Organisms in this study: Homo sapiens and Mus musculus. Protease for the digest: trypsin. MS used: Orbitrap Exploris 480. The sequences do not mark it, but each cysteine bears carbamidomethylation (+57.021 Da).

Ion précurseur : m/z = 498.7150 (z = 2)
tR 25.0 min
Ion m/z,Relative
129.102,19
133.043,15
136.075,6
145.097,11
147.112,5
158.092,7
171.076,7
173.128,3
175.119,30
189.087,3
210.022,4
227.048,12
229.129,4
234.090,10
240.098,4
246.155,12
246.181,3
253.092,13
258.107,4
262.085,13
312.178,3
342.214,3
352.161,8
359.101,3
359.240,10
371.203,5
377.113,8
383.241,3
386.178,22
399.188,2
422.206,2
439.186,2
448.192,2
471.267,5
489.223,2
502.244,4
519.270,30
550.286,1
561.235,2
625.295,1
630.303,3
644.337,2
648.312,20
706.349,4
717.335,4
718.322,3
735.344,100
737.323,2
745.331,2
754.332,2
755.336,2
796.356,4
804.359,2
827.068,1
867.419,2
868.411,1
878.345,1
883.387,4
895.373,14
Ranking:
- TCSECLAR	almost certain, 99%
PTMs: only the fixed ones
Mass error: -1.0 ppm
Bond coverage: 7 of 7
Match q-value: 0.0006
Observed mass: 995.415 Da
Residues the ladder does not order: none
Peak identities: 175.12 -> y1; 246.16 -> y2; 359.24 -> y3; 519.27 -> y4; 648.31 -> y5; 735.34 -> y6; 895.37 -> y7; 448.19 -> y7++; 262.09 -> b2; 158.09 -> y1-NH3; 229.13 -> y2-NH3; 342.21 -> y3-NH3; 502.24 -> y4-NH3; 630.30 -> y5-H2O; 717.34 -> y6-H2O; 718.32 -> y6-NH3; 878.35 -> y7-NH3; 439.19 -> y7-H2O++; 234.09 -> a2; 359.10 -> int(CSE-H2O); 377.11 -> int(CSE); 133.04 -> imm C(cam)